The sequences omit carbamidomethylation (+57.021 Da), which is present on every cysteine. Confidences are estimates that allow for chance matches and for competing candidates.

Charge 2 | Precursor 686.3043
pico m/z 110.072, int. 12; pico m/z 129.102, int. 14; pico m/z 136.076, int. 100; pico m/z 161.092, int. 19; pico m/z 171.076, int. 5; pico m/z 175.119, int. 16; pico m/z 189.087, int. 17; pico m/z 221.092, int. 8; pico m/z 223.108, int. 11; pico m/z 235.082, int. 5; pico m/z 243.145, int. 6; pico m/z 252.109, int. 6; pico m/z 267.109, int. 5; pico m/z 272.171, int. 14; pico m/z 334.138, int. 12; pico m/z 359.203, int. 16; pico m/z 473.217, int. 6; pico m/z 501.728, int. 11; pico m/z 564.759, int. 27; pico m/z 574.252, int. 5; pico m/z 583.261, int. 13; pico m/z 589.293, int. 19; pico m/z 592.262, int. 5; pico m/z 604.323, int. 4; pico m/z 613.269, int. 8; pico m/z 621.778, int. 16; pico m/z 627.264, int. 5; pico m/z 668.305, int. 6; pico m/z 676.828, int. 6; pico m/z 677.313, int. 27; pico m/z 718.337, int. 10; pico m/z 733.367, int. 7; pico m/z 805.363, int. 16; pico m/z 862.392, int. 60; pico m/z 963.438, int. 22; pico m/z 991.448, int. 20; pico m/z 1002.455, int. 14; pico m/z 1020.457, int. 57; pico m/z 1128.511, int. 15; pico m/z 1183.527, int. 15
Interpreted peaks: y1 +R at 175.12, y2 +P at 272.17, y3 +S at 359.20, y5 +TE at 589.29, y6 +E at 718.34, y7 +S at 805.36, y8 +G at 862.39, y9 +T at 963.44, y10 +G at 1020.46, y11 +Y at 1183.53, y11(2+) at 592.26, b2 +TS at 189.09, y9-H2O(2+) at 473.22, y10-H2O at 1002.46, y10-H2O(2+) at 501.73, y11-H2O(2+) at 583.26, y12-NH3(2+) at 627.26, b2-H2O at 171.08, b3-H2O at 334.14, a2 at 161.09, int. YG at 221.09, Y immonium at 136.08
Best match: TSYGTGSETESPR (confident, 99%)
Chemical formula: C55H86N16O25
Theoretical neutral mass: 1370.5950 Da
Error: -0.7 ppm
Share of listed intensity explained: 70%
Backbone bonds with an ion: 10 of 12
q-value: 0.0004
Organism: Homo sapiens
Residues the ladder does not order: T1-S2, T9-E10

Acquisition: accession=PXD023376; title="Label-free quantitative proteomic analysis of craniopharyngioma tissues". The sample was obtained from Homo sapiens. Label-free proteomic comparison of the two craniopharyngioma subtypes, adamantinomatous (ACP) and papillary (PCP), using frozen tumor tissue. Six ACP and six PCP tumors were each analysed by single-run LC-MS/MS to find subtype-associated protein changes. For digestion, trypsin was used. Instrument: Q Exactive Plus, HCD.